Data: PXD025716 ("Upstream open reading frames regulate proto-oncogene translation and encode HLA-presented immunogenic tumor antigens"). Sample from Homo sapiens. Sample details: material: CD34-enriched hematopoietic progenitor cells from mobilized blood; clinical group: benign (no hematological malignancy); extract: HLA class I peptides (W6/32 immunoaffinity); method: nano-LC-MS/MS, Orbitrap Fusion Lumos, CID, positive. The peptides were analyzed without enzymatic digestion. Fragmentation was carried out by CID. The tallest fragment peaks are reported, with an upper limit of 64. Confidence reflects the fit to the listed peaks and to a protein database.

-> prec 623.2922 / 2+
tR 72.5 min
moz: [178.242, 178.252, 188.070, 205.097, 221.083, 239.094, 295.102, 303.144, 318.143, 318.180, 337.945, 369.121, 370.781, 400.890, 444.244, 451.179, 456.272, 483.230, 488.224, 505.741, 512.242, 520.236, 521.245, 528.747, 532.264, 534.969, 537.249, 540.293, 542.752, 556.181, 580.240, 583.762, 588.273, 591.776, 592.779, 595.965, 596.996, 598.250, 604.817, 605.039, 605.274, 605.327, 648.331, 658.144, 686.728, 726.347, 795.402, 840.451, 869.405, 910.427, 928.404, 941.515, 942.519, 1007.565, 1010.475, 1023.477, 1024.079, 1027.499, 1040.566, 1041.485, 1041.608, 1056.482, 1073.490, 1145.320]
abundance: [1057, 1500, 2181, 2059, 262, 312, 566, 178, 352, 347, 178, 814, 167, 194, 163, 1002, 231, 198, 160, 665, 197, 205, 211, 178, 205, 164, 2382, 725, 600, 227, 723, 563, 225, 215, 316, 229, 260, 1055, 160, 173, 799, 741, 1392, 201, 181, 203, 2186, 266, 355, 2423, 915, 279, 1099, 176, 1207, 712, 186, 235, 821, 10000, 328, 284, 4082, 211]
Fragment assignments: y1 +W at 205.097, y2 +L at 318.180, y4 +SD at 520.236, y5 +K at 648.331, y6 +F at 795.402, y7 +D at 910.427, y8 +Y at 1073.490, y8++ at 537.249, b4 at 451.179, b5 +F at 598.250, b6 +K at 726.347, b8 +SD at 928.404, b9 +L at 1041.485, b9++ at 521.245, b3-H2O at 318.143, b5-H2O at 580.240, b9-H2O at 1023.477, b9-H2O++ at 512.242, internal-KSDL at 444.244
ID: ATYDFKSDLW [very strong, 99%]
Formula: C59H80N12O18
Precursor mass error: -1.2 ppm
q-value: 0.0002
Source protein: TRAF2 and NCK-interacting protein kinase (TNIK, Q9UKE5)
Position in protein: 208-217
Species: Homo sapiens